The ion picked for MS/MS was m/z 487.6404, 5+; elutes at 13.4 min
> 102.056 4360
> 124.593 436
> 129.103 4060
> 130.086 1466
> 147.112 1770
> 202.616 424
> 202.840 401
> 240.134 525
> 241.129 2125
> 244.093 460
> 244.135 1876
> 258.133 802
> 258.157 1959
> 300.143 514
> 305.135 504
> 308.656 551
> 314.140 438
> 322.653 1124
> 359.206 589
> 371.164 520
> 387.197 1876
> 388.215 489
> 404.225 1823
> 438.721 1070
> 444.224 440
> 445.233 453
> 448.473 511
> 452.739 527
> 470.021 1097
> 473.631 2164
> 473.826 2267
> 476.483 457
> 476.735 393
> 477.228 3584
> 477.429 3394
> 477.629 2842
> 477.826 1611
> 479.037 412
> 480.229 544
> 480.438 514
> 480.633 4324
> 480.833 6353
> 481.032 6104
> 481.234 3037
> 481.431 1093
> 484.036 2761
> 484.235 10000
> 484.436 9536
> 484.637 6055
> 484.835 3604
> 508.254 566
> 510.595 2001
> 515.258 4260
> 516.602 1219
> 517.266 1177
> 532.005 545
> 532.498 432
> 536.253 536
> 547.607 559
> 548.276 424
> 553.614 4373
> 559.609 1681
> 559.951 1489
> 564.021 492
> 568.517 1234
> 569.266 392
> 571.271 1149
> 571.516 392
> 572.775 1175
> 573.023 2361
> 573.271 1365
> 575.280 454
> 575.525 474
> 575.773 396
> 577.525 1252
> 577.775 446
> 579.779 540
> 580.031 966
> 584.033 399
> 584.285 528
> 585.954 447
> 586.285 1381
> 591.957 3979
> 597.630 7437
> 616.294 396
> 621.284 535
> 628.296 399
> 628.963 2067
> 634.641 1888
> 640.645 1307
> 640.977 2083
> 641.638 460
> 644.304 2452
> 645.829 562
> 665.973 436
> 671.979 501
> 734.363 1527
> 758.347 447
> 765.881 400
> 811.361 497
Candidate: TREQENEEKEKEEKEKQDK
Confidence in the match: confident
Next best: n/a
Modified residues: none
Formula: C98H164N30O42
Intensity explained: 48%
Bond coverage: 11 of 18
Protein's organism: Homo sapiens
Observed mass: 2433.166 Da
Order taken from the database: T1-R2, E8-K9, E10-K11, K14-D18
Peaks accounted for: 147.112: y1, 388.215: y6^2, 452.739: y7^2, 517.266: y8^2, 645.829: y10^2, 516.602: y12^3, 559.609: y13^3, 597.630: y14^3, 640.645: y15^3, 258.157: b2, 387.197: b3, 515.258: b4, 258.133: b4^2, 644.304: b5, 322.653: b5^2, 758.347: b6, 572.775: b9^2, 129.103: y1-H2O, 130.086: y1-NH3, 444.224: y7-NH3^2, 508.254: y8-H2O^2, 765.881: y12-NH3^2, 241.129: b2-NH3, 314.140: b5-NH3^2, 371.164: b6-NH3^2, 359.206: a3, 484.036: p-H2O^5, 484.235: p-NH3^5, 102.056: imm E, 484.436: p-NH3^5 iso1, 484.637: p-NH3^5 iso2, 484.835: p-NH3^5 iso3, 640.977: y15^3 iso1

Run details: The origin of the sample is Homo sapiens. Recorded for this sample: strain: HEK293T; medium: DMEM with 10% fetal calf serum and 2 mM glutamine; method: Q Exactive, HCD, label-free. The protease here was trypsin. Fragmentation by HCD.